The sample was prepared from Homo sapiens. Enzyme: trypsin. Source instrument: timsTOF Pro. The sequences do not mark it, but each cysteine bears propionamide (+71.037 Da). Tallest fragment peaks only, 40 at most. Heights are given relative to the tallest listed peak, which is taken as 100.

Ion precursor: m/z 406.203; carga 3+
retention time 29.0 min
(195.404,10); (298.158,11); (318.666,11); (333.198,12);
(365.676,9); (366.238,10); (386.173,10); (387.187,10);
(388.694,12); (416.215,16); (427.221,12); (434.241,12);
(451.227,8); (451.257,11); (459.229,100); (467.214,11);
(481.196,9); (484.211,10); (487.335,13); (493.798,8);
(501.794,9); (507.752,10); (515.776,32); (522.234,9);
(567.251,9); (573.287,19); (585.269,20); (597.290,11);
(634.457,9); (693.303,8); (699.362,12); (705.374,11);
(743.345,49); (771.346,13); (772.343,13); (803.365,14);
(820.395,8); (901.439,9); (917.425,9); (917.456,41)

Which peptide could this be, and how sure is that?
ADLPDRDTWK
Certainty: 0.99

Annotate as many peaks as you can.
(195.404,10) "unknown"; (298.158,11) "unknown"; (318.666,11) "unknown"; (333.198,12) "y(2)";
(365.676,9) "unknown"; (366.238,10) "unknown"; (386.173,10) "unknown"; (387.187,10) "unknown";
(388.694,12) "unknown"; (416.215,16) "unknown"; (427.221,12) "unknown"; (434.241,12) "y(3)";
(451.227,8) "unknown"; (451.257,11) "unknown"; (459.229,100) "y(7)++"; (467.214,11) "unknown";
(481.196,9) "unknown"; (484.211,10) "unknown"; (487.335,13) "unknown"; (493.798,8) "unknown";
(501.794,9) "unknown"; (507.752,10) "unknown"; (515.776,32) "y(8)++"; (522.234,9) "unknown";
(567.251,9) "unknown"; (573.287,19) "y(9)++"; (585.269,20) "int. PDRDT"; (597.290,11) "unknown";
(634.457,9) "unknown"; (693.303,8) "unknown"; (699.362,12) "unknown"; (705.374,11) "y(5)";
(743.345,49) "unknown"; (771.346,13) "int. PDRDTW"; (772.343,13) "int. PDRDTW 13C"; (803.365,14) "y(6)-NH3";
(820.395,8) "y(6)"; (901.439,9) "unknown"; (917.425,9) "unknown"; (917.456,41) "y(7)"

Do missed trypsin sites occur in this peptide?
1, C-terminal to R6.

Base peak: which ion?
The peak at m/z 459.229 comes from y(7)++, that is, the last 7 residues (PDRDTWK), charge 2+.

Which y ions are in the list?
y2, y3, y5, y6, y7, y8 and y9.